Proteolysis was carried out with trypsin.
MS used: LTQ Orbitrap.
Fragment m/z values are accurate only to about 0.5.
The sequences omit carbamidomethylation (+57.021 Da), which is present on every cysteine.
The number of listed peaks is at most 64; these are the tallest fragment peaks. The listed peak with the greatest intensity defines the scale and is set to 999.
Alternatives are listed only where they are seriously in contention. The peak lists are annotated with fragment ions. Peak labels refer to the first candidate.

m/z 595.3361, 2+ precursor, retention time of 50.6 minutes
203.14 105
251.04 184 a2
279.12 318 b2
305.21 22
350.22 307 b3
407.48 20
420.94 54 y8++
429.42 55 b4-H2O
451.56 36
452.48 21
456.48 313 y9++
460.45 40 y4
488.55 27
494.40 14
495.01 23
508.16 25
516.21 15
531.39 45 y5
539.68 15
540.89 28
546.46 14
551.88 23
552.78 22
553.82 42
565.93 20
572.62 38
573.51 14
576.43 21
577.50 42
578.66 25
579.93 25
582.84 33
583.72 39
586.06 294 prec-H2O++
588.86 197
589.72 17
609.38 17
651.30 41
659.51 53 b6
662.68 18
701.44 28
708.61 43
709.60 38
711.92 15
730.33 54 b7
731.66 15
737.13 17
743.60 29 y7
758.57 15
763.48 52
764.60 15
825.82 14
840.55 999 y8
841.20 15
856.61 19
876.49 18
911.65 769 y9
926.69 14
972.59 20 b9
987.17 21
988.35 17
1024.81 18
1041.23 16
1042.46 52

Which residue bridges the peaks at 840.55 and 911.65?
With a residue mass of 71.04, alanine (A) matches the gap of 71.10.

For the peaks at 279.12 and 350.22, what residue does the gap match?
Gap 71.10: alanine (A), residue mass 71.04.

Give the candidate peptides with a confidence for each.
FMAPVLAEIAK
Estimated confidence: 0.99